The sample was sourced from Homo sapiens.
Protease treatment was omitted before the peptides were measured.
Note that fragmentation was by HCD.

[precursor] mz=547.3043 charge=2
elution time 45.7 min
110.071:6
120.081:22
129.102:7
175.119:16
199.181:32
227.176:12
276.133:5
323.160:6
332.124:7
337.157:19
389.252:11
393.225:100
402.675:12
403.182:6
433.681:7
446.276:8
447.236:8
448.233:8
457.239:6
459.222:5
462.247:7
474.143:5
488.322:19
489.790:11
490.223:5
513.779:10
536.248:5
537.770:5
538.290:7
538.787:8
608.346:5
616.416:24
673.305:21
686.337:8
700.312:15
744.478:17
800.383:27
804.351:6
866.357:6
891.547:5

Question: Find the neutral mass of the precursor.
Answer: 1092.594 Da, from (m/z − 1.00728) × 2.

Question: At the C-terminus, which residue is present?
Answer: Arginine, symbol R.

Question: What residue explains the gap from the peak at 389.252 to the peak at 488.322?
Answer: Peak-to-peak difference 99.070; matches valine (V), residue mass 99.068.

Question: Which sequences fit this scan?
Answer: DSFQKVTLR
Conf.: 99%

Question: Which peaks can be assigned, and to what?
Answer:
120.08	imm F
175.12	y(1)
332.12	b(3)-H2O
389.25	y(3)
446.28	y(7)^2
488.32	y(4)
489.79	y(8)^2
538.79	p-NH3^2
616.42	y(5)
744.48	y(6)
891.55	y(7)

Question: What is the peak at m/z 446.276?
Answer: The signal at m/z 446.276 is annotated y(7)^2: the last 7 residues (FQKVTLR), charge 2+.

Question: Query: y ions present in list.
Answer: y1, y3, y4, y5, y6, y7 and y8.

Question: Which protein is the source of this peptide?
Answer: Zinc finger protein 117 (ZNF117, Q03924), residues 29 to 37 (not unique: other genes encoding it, 3).